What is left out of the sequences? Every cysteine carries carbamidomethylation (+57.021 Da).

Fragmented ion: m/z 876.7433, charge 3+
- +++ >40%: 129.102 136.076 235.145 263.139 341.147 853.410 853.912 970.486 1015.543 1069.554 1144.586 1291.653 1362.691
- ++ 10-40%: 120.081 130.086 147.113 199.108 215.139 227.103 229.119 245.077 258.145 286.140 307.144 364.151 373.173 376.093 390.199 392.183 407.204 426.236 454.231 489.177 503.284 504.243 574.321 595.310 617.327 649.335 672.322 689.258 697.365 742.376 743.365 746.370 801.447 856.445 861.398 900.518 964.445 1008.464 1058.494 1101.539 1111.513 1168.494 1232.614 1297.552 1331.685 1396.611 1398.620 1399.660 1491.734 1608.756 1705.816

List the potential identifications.
KLAEENGIDVYVECFDEINNEK (0.99)

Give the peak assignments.
120.08	imm. F
129.10	y1-H2O
130.09	y1-NH3
136.08	imm. Y
147.11	y1
258.15	y2-H2O
286.14	GID internal
373.17	y3-NH3
390.20	y3
392.18	YVE internal
504.24	y4
617.33	y5
742.38	b7
746.37	y6
861.40	y7
970.49	b9
1008.46	y8
1069.55	b10
1111.51	b19-NH3^2
1168.49	y9
1232.61	b11
1331.69	b12
1396.61	y11

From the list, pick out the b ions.
b7, b9, b10, b11 and b12.

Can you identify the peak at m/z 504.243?
Ion: y4. m/z: 504.243. Corresponds to the last 4 residues (NNEK), charge 1+.

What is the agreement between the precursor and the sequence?
By calculation the m/z is 876.7426, which means an error of +0.7 ppm.